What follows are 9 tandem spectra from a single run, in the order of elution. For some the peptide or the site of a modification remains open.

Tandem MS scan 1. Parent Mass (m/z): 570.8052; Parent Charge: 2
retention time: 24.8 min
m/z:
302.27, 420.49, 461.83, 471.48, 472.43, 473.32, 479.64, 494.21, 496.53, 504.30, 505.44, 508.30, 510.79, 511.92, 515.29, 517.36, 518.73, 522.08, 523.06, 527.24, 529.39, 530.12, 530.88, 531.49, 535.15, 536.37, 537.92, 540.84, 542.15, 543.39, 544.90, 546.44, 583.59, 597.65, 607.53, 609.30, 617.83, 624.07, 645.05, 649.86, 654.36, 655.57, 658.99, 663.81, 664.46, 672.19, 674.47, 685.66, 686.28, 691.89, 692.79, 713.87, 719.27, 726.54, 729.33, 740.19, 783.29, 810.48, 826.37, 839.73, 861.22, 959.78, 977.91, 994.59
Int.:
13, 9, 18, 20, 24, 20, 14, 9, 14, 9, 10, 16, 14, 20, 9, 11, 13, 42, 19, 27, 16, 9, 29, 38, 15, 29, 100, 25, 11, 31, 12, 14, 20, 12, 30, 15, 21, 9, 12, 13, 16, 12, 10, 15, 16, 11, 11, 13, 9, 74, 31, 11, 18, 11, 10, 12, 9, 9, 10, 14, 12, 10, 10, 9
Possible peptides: unknown

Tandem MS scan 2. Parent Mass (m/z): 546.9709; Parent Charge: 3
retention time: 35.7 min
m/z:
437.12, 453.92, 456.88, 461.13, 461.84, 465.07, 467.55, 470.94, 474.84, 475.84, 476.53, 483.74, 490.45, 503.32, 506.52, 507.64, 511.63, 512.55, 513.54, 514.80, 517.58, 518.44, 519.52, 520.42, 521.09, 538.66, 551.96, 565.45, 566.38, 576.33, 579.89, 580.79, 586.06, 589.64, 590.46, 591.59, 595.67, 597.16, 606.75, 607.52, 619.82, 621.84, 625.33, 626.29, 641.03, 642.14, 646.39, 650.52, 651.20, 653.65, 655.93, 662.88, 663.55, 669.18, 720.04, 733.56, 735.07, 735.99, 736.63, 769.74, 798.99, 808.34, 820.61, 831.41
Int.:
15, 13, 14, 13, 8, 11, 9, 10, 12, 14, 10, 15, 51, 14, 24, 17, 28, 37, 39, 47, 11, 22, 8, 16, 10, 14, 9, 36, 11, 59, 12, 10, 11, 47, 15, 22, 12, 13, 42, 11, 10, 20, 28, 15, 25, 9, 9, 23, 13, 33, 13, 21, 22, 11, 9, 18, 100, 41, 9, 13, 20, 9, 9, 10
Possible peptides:
- GLYQATGKSPAPHIAK: fair, 70%
Labelled peaks: 453.92 (b9^2+); 474.84 (y9^2+ or b14^3+); 490.45 (y14^3+); 503.32 (y10^2+); 565.45 (y5); 566.38 (y5 13C); 589.64 (y12^2+); 653.65 (y13^2+); 733.56 (y7); 735.07 (y14^2+); 820.61 (y8)

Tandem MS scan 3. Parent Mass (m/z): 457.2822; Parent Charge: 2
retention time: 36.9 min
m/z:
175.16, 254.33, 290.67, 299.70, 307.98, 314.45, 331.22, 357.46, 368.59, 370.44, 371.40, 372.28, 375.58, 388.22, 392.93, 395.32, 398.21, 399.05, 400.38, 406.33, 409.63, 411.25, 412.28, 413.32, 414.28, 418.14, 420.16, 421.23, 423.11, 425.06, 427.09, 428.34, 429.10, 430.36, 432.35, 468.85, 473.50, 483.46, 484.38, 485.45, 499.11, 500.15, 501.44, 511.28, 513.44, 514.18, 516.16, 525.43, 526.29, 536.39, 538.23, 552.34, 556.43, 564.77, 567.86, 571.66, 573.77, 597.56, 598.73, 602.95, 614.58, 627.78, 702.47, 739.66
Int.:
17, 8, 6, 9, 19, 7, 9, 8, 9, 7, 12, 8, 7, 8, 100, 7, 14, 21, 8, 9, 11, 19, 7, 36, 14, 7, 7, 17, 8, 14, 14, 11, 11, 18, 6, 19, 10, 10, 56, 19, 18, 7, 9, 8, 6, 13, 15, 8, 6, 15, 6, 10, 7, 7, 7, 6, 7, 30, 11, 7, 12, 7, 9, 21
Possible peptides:
- EGILAVRR: fair, 80%
Labelled peaks: 175.16 (y1); 307.98 (y5^2+); 331.22 (y2); 392.93 (y7^2+); 395.32 (b4-H2O); 413.32 (b4); 414.28 (b4 13C); 430.36 (y3); 484.38 (b5); 485.45 (b5 13C); 501.44 (y4); 614.58 (y5); 739.66 (b7)

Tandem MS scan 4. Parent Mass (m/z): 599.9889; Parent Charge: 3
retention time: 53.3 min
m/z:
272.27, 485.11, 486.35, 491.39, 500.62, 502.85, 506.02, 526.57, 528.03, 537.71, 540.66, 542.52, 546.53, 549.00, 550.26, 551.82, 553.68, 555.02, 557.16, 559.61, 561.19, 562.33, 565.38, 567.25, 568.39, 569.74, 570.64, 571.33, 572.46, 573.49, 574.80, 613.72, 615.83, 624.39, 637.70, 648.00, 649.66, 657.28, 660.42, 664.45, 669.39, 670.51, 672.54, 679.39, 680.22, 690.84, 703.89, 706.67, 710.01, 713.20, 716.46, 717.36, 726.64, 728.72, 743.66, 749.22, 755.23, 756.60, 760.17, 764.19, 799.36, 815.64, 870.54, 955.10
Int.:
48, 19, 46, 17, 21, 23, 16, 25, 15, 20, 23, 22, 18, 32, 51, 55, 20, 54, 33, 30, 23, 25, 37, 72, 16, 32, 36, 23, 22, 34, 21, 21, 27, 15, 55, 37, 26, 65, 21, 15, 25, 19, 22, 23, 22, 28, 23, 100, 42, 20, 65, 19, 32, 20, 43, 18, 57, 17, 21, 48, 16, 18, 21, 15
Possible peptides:
- KASGQNANVIVTEVDPR: tentative, 40%
Labelled peaks: 272.27 (y2); 486.35 (y4); 571.33 (y10^2+); 657.28 (b7 or b13^2+); 706.67 (b14^2+); 716.46 (y6); 717.36 (y6 13C); 756.60 (y14^2+); 764.19 (b15^2+); 815.64 (y7); 870.54 (b9)

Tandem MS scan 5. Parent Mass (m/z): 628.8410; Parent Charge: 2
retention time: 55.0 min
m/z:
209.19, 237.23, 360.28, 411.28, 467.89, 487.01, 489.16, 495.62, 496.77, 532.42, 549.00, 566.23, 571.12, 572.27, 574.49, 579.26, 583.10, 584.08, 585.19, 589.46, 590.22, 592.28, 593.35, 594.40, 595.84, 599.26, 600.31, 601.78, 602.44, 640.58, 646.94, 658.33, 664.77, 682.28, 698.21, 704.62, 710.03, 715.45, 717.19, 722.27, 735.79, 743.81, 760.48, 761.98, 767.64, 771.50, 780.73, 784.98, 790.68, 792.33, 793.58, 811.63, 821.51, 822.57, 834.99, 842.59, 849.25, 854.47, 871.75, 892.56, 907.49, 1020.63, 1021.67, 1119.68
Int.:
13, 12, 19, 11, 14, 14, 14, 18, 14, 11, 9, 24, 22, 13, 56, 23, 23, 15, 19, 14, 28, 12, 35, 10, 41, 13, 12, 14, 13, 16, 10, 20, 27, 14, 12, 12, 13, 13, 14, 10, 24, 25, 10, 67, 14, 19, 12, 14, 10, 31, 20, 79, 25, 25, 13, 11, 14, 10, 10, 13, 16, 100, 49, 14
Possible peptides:
- HVIDNNILYR: fair, 80%
Labelled peaks: 209.19 (a2); 237.23 (b2); 579.26 (b5); 792.33 (y6); 907.49 (y7); 1020.63 (y8); 1021.67 (y8 13C); 1119.68 (y9)

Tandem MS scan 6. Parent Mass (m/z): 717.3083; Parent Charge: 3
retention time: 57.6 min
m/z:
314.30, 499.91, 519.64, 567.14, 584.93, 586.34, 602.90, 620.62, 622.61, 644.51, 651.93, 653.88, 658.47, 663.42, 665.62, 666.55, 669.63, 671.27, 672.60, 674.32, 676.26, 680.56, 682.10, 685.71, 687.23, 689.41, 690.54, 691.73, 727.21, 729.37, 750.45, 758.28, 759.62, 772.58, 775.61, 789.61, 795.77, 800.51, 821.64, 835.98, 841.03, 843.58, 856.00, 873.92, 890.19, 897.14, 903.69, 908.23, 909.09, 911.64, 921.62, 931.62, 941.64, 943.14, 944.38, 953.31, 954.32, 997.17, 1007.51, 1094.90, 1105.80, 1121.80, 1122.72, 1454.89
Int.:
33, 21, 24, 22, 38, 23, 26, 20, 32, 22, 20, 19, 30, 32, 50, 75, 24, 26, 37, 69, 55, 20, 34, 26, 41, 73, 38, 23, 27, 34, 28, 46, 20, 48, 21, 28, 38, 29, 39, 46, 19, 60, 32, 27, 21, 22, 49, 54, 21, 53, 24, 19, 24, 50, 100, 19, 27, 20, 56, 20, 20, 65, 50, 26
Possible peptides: not identified

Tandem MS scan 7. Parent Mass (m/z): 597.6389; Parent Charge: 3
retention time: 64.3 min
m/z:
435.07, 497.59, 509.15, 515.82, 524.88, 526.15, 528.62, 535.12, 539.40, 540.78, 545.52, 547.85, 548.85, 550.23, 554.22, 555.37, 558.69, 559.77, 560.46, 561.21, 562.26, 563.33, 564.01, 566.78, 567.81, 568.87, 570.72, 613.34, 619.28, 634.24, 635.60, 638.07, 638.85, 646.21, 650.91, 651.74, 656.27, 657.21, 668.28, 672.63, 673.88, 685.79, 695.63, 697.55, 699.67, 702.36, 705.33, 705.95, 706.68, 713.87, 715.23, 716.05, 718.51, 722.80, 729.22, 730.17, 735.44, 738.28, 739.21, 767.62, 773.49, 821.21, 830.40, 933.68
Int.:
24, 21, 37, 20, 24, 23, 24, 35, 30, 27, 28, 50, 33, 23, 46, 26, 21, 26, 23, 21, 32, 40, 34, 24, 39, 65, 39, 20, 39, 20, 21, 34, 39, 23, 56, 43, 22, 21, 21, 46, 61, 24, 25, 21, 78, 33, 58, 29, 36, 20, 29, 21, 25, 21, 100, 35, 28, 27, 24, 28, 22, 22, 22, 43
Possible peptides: unknown

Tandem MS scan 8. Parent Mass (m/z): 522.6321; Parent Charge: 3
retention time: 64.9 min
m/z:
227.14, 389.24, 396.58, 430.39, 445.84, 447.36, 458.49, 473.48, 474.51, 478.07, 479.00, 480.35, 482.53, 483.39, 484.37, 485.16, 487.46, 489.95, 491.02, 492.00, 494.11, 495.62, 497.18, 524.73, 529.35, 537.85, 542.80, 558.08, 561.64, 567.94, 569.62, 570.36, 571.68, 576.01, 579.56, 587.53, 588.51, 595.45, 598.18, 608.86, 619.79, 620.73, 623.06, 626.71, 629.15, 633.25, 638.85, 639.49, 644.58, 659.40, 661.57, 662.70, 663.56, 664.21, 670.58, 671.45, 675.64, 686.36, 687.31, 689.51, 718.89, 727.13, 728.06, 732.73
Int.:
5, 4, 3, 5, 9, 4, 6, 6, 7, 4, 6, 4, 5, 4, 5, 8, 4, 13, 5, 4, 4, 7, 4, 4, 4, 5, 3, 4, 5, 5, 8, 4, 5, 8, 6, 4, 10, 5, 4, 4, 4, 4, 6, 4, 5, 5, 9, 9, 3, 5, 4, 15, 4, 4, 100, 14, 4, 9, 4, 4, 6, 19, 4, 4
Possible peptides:
- LLTSRPFEAFKTR: speculative, 35%
Labelled peaks: 227.14 (b2); 670.58 (y11^2+); 727.13 (y12^2+)

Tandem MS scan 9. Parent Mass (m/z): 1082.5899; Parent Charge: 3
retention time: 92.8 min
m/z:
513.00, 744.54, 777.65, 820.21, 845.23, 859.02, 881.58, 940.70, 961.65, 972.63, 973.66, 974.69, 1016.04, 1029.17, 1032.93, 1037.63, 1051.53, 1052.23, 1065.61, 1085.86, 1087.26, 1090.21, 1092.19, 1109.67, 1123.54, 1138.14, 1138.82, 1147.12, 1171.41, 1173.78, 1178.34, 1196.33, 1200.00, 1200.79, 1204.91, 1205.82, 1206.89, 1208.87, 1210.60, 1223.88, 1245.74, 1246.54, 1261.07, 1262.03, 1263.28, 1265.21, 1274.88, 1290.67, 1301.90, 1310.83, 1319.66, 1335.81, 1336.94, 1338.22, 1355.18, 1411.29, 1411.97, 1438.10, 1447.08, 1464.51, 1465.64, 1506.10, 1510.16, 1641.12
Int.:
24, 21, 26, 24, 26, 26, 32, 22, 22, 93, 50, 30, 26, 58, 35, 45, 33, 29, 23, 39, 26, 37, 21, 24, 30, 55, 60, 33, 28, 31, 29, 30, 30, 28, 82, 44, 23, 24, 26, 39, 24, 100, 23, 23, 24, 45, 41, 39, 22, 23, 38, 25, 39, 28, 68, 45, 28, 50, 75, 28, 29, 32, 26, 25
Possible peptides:
- LLKAIADLGTGSPEKLHEATDIPVSTIHYR: good, 90%
Labelled peaks: 820.21 (y14^2+); 940.70 (y16^2+); 972.63 (y8); 973.66 (y8 13C); 1085.86 (y9); 1204.91 (y22^2+); 1261.07 (y23^2+); 1301.90 (y11); 1510.16 (y28^2+)

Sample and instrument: Material from Haloferax volcanii was analysed. Sample conditions: material: cytoplasmic extract, nickel affinity eluate; extract: His6-tag co-affinity isolation, tryptic digest. The sample was digested using trypsin. MS2 spectra: CID, acquired on LTQ Orbitrap Velos. Fragment masses are of low resolution, good to about 0.5 m/z.